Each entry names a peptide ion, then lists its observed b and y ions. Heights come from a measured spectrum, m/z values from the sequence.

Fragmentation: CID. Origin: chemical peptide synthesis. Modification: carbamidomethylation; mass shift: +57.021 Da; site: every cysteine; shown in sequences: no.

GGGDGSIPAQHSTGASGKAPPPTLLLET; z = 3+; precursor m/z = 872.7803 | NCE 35
249.108 1 y2
287.099 2 b4
344.120 12 b5
362.192 5 y3
431.152 1 b6
475.276 5 y4
489.225 1 b11(2+)
544.236 23 b7
583.265 3 b13(2+)
588.360 3 y5
590.353 1 y11(2+)
618.864 2 y12(2+)
641.289 4 b8
647.295 8 b15(2+)
662.380 4 y13(2+)
689.408 4 y6
690.811 9 b16(2+)
712.326 4 b9
719.321 3 b17(2+)
726.409 5 y15(2+)
776.933 4 y16(2+)
786.461 18 y7
818.887 100 b19(2+)
883.513 5 y8
888.978 2 y18(2+)
953.007 4 y19(2+)
964.466 6 b22(2+)
977.444 30 b11
980.566 22 y9
1051.603 5 y10
1064.476 3 b12
1137.110 1 y23(2+)
1165.621 10 y24(2+)
1179.698 4 y11
1222.545 4 b14
1223.135 1 y25(2+)
1236.720 5 y12
1249.138 1 b27(2+)
1251.645 1 y26(2+)
1293.582 4 b15
1323.752 2 y13
1380.614 1 b16
1394.789 1 y14
1451.810 1 y15
1552.858 1 y16
1565.730 1 b18

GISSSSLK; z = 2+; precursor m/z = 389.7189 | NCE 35
147.113 8 y1
171.113 23 b2
258.145 9 b3
260.197 5 y2
261.150 10 y5(2+)
345.177 16 b4
347.229 11 y3
361.208 93 y7(2+)
432.209 3 b5
434.261 3 y4
519.241 8 b6
521.293 7 y5
608.325 100 y6
632.325 10 b7
721.409 2 y7

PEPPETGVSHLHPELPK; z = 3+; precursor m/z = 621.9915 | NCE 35
179.128 1 y3(2+)
227.103 8 b2
244.166 1 y2
324.155 1 b3
357.250 1 y3
421.208 1 b4
486.292 1 y4
516.243 1 b10(2+)
529.293 1 y9(2+)
550.251 1 b5
572.785 2 b11(2+)
583.345 3 y5
607.338 1 y11(2+)
641.315 2 b12(2+)
651.298 1 b6
657.862 1 y12(2+)
708.320 1 b7
720.404 3 y6
722.383 1 y13(2+)
754.362 1 b14(2+)
770.910 6 y14(2+)
807.388 1 b8
810.904 4 b15(2+)
819.436 100 y15(2+)
833.488 1 y7
859.431 1 b16(2+)
883.957 2 y16(2+)
894.420 1 b9
970.547 1 y8
1031.479 1 b10
1057.579 1 y9
1213.669 1 y11
1281.622 1 b12

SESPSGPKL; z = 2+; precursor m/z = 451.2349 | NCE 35
132.102 1 y1
217.082 44 b2
251.155 1 y5(2+)
260.197 1 y2
299.682 2 y6(2+)
304.114 13 b3
343.198 7 y7(2+)
357.250 2 y3
385.688 3 b8(2+)
401.167 1 b4
407.719 1 y8(2+)
414.271 4 y4
488.199 1 b5
501.303 2 y5
545.220 1 b6
598.356 28 y6
642.273 1 b7
685.388 100 y7
770.368 4 b8
814.430 1 y8

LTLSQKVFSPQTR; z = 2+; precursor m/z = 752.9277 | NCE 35
215.139 1 b2
276.167 2 y2
328.223 1 b3
336.208 1 b6(2+)
368.193 1 y6(2+)
385.742 1 b7(2+)
404.225 1 y3
415.255 2 b4
417.727 1 y7(2+)
459.276 1 b8(2+)
501.278 25 y4
543.314 6 b5
545.804 2 y9(2+)
551.319 1 b10(2+)
588.310 35 y5
589.320 18 y10(2+)
615.348 1 b11(2+)
645.862 14 y11(2+)
671.409 6 b6
696.386 9 y12(2+)
735.378 100 y6
770.477 13 b7
834.447 52 y7
917.545 16 b8
962.542 23 y8
1004.578 9 b9
1090.600 7 y9
1101.630 1 b10
1177.632 6 y10
1229.689 1 b11
1290.716 2 y11
1330.737 1 b12
1391.764 1 y12

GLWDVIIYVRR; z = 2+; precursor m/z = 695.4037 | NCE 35
331.220 4 y2
353.722 5 y5(2+)
357.192 6 b3
410.264 4 y6(2+)
430.288 5 y3
459.798 100 y7(2+)
472.219 16 b4
517.311 17 y8(2+)
571.287 21 b5
593.352 25 y4
608.348 4 b10(2+)
610.351 38 y9(2+)
666.893 82 y10(2+)
684.372 16 b6
706.436 13 y5
797.456 5 b7
819.520 12 y6
918.588 5 y7
960.519 5 b8
1033.615 6 y8
1059.587 3 b9
1215.688 35 b10
1219.695 1 y9

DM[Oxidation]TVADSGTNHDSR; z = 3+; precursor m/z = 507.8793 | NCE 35
175.119 1 y1
189.093 1 y3(2+)
257.622 1 y4(2+)
262.151 14 y2
263.070 16 b2
314.644 1 y5(2+)
364.117 6 b3
365.167 2 y6(2+)
377.178 1 y3
393.678 1 y7(2+)
437.194 24 y8(2+)
463.186 14 b4
494.708 9 y9(2+)
514.237 1 y4
530.226 62 y10(2+)
534.223 1 b5
573.230 1 b11(2+)
579.760 39 y11(2+)
628.280 1 y5
630.284 100 y12(2+)
630.743 100 b12(2+)
649.250 3 b6
674.260 1 b13(2+)
703.802 1 y13(2+)
729.327 1 y6
736.282 1 b7
786.349 1 y7
873.381 1 y8
1059.445 1 y10

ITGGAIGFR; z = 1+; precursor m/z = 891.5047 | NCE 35
272.160 6 b3
322.187 5 y2
329.182 4 b4
379.209 22 y3
400.219 100 b5
492.293 23 y4
513.303 34 b6
563.330 19 y5
570.325 16 b7
620.352 19 y6
677.373 56 y7
717.393 28 b8
778.421 20 y8

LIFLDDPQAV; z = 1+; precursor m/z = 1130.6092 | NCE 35
374.244 2 b3
414.235 27 y4
487.328 1 b4
529.262 7 y5
602.355 3 b5
644.289 3 y6
717.382 17 b6
757.373 8 y7
814.435 2 b7
904.441 38 y8
942.493 22 b8
1013.530 100 b9
1017.525 1 y9

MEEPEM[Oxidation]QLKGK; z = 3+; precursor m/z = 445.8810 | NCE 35
147.113 9 y1
204.134 9 y2
223.160 2 y4(2+)
261.090 37 b2
287.190 4 y5(2+)
332.229 41 y3
390.133 23 b3
473.755 86 y8(2+)
487.186 6 b4
538.276 87 y9(2+)
566.754 3 b9(2+)
573.372 17 y5
595.265 20 b10(2+)
602.798 100 y10(2+)
616.228 12 b5
720.407 5 y6
763.264 5 b6
849.450 1 y7
891.322 1 b7
946.503 1 y8
1004.406 1 b8
1075.545 1 y9